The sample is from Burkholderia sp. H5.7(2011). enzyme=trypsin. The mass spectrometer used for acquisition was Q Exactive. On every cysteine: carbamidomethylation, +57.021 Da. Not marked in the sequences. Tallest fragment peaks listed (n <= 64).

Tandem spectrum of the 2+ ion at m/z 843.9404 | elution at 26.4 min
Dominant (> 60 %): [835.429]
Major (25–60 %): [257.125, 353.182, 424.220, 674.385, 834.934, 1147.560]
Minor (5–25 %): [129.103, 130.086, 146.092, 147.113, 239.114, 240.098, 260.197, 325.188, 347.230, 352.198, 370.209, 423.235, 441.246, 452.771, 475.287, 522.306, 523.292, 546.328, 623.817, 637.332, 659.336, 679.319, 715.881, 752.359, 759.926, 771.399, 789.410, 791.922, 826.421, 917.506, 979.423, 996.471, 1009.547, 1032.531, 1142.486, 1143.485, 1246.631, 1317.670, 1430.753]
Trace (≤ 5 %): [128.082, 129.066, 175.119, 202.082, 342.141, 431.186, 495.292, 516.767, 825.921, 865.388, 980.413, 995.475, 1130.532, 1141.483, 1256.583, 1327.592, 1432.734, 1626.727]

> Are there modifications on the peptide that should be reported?
No modification to report.

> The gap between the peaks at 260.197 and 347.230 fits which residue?
The peaks are 87.033 apart, matching serine (S) with residue mass 87.032.

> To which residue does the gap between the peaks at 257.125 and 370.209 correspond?
The separation is 113.084, consistent with leucine or isoleucine (L/I) at residue mass 113.084.

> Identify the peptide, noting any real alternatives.
QQLAVDDKDGAAQSLK
Chance of being right: 0.99

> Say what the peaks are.
internal-GA 129.066; y1-H2O 129.103; y1-NH3 130.086; y1 147.113; b2-H2O 239.114; b2-NH3 240.098; b2 257.125; y2 260.197; y3 347.230; b3-H2O 352.198; b3-NH3 353.182; b3 370.209; b4-H2O 423.235; b4-NH3 424.220; b4 441.246; y4 475.287; y10++ 516.767; b5-H2O 522.306; b5-NH3 523.292; y5 546.328; y12++ 623.817; b6-H2O 637.332; y13++ 659.336; y7 674.385; y14++ 715.881; b7-H2O 752.359; y8-H2O 771.399; y8 789.410; parent-H2O++ 834.934; parent-NH3++ 835.429; y9 917.506; b9-H2O 995.475; b9-NH3 996.471; y10 1032.531; y11-NH3 1130.532; y11 1147.560; y12 1246.631; y13 1317.670; y14 1430.753

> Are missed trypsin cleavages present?
1, namely after K8.

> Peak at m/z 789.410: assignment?
The peak at m/z 789.410 comes from y8, that is, the last 8 residues (DGAAQSLK), charge 1+.

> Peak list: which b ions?
b2, b3 and b4.

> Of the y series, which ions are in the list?
y1, y2, y3, y4, y5, y7, y8, y9, y10, y11, y12, y13 and y14.